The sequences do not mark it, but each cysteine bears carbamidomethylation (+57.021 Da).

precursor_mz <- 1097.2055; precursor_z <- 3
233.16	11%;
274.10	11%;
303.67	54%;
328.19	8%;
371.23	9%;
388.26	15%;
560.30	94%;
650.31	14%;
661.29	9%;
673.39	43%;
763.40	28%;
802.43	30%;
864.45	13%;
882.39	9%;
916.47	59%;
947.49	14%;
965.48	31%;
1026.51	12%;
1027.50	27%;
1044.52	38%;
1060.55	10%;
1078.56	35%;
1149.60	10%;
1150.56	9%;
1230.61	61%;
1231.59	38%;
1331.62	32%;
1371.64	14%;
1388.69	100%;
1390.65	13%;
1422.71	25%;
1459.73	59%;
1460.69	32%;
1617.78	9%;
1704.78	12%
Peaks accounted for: y3 at 388.26 | y5 at 560.30 | y6 at 673.39 | y7 at 802.43 | y8 at 916.47 | y9 at 1044.52 | y10 at 1230.61 | y12 at 1388.69 | y13 at 1459.73 | y15 at 1617.78 | b6 at 650.31 | b7 at 763.40 | b8 at 864.45 | b9 at 965.48 | b10 at 1078.56 | b11 at 1149.60 | b14 at 1422.71 | y3-NH3 at 371.23 | y6-H2O^2+ at 328.19 | y9-H2O at 1026.51 | y9-NH3 at 1027.50 | y12-NH3 at 1371.64 | b9-H2O at 947.49 | b10-H2O at 1060.55 | int(TGD) at 274.10
Proposed sequence: ATSKFDLTTIATGDYSSAAGTWQNELGDQLK
Est. probability: 99%
Modifications: none
Monoisotopic mass: 3288.5786 Da
Mass error: +4.9 ppm
Intensity explained: 78%
Bonds covered: 17 of 30
Measured neutral mass: 3288.595 Da

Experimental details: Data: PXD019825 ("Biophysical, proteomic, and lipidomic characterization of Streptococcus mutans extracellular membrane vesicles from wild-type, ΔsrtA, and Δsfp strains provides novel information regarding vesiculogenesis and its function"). The biological material was derived from Streptococcus mutans serotype C. Proteolysis: trypsin. Run on Q Exactive HF.